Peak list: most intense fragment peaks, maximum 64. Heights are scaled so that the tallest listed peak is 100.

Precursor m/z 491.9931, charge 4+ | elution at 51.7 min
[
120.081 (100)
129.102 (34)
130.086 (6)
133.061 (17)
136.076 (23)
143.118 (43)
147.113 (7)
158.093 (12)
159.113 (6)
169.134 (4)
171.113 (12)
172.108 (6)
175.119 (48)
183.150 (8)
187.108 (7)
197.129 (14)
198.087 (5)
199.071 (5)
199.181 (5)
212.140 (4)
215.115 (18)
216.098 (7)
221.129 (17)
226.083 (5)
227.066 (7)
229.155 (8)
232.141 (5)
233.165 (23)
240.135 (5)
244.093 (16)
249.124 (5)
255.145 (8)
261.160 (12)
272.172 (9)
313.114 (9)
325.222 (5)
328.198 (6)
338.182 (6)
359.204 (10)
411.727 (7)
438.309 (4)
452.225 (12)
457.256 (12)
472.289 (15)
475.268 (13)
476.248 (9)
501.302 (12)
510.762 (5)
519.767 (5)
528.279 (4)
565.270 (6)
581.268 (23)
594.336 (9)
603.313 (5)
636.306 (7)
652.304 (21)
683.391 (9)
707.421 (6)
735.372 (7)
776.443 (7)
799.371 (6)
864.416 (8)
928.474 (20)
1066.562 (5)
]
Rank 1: KGGTLHLN(deam)ESQFAENYR
ID confidence: 98%
Next best: n/a
Elemental formula: C85H129N25O29 | Precursor mass error: +2.3 ppm | Bonds covered: 11 of 16 | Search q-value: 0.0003 | Protein's organism: Treponema denticola
Peak identities:
- immonium F, 120.081
- immonium Y, 136.076
- y1-NH3, 158.093
- y1, 175.119
- int GGT-H2O, 198.087
- int GGT, 216.098
- y2, 338.182
- b8++, 411.727
- y3, 452.225
- b9++, 476.248
- b10-H2O++, 510.762
- b10++, 519.767
- y4, 581.268
- b6, 594.336
- y5, 652.304
- b7, 707.421
- y6, 799.371

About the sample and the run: The sample was taken from Treponema denticola ATCC 35405. The sample: strain: ATCC 35405. Proteolysis was carried out with trypsin. Precursors were fragmented using HCD; instrument: Q Exactive.